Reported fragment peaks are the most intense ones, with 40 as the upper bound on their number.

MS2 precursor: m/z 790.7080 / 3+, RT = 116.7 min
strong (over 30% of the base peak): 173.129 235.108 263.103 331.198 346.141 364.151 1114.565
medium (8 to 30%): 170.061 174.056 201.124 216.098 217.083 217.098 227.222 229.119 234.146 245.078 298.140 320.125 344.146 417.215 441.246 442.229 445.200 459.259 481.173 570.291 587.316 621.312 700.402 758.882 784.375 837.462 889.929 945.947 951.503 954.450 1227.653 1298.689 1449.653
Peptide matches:
- FDTVEDFW[+31.9898]ALYNHIQQPSK (prob. 90%)
Molecular formula: C109H152N26O34
Precursor mass error: +2.4 ppm
Explained intensity: 82%
Bond coverage: 15 of 18
Peak annotations:
mz,ion
263.103,b2
331.198,y3
235.108,a2
173.129,int(TV-CO)
346.141,b3-H2O
364.151,b3
1114.565,y9
951.503,y8
201.124,int(TV)
1227.653,y10
587.316,y5
1298.689,y11
234.146,y2
442.229,y4-NH3
954.450,y15++
700.402,y6
837.462,y7
889.929,y14++
441.246,y4-H2O
217.083,int(DT)
245.078,int(ED)
344.146,int(VED)
481.173,int(DFW[+31.9898])
459.259,y4
758.882,y12++
945.947,y15-NH3++
229.119,int(VE)
570.291,y5-NH3

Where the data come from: Sample organism: Danio rerio. Digest: trypsin. Fragmentation = HCD.